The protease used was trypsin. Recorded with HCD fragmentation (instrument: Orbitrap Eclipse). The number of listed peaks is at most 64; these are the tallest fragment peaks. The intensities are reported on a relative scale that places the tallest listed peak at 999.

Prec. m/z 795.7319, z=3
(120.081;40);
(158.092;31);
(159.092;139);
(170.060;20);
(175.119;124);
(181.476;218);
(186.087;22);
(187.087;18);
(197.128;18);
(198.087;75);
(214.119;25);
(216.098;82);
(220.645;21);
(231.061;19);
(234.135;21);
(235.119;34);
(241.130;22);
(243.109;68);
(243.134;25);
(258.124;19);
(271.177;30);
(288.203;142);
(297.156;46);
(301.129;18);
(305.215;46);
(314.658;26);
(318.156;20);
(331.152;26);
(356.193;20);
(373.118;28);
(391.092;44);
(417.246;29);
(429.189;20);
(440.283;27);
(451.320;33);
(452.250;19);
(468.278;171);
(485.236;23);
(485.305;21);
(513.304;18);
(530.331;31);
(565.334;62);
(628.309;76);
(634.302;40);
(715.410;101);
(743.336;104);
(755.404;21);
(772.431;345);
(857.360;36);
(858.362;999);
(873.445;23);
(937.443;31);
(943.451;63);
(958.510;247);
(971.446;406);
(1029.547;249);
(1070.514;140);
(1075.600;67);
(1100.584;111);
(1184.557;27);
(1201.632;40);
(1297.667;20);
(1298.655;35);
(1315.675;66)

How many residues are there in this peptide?
Length: 18 residues.

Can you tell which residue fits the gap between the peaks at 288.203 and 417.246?
gap=129.043; residue=glutamate (E); residue mass=129.043

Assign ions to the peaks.
158.092 -> y(1)-17, 159.092 -> immonium W, 175.119 -> y(1), 186.087 -> internal-GQ, 198.087 -> internal-NT-18, 214.119 -> internal-VN, 216.098 -> internal-NT, 231.061 -> internal-DD, 243.109 -> internal-GGQ, 243.134 -> internal-LE, 258.124 -> internal-AW, 271.177 -> y(2)-17, 288.203 -> y(2), 301.129 -> internal-WGG, 305.215 -> whole tag, 356.193 -> internal-GGQL, 391.092 -> internal-C[Carbamidomethyl]DD, 417.246 -> y(3), 429.189 -> internal-WGGQ, 440.283 -> a(1), 468.278 -> b(1), 513.304 -> y(4)-17, 530.331 -> y(4), 628.309 -> b(2), 715.410 -> y(6), 743.336 -> b(3), 755.404 -> y(7)-17, 772.431 -> y(7), 858.362 -> b(4), 943.451 -> a(5), 958.510 -> y(8), 971.446 -> b(5), 1029.547 -> y(9), 1070.514 -> b(6), 1100.584 -> y(10), 1184.557 -> b(7), 1201.632 -> y(11), 1297.667 -> y(12)-18, 1298.655 -> y(12)-17, 1315.675 -> y(12)

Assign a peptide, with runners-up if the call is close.
[TMTpro]-YC[Carbamidomethyl]DDIVNTAAWGGQLELR - 99%

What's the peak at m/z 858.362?
The peak at m/z 858.362 comes from b(4), that is, the first 4 residues (YCDD), charge 1+.

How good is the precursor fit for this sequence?
The theoretical value, m/z 795.7325, yields a relative error of -0.7 ppm.

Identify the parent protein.
Deubiquitinase OTUD6B (Otud6b, Q8K2H2, Mus musculus), residues 216 to 233.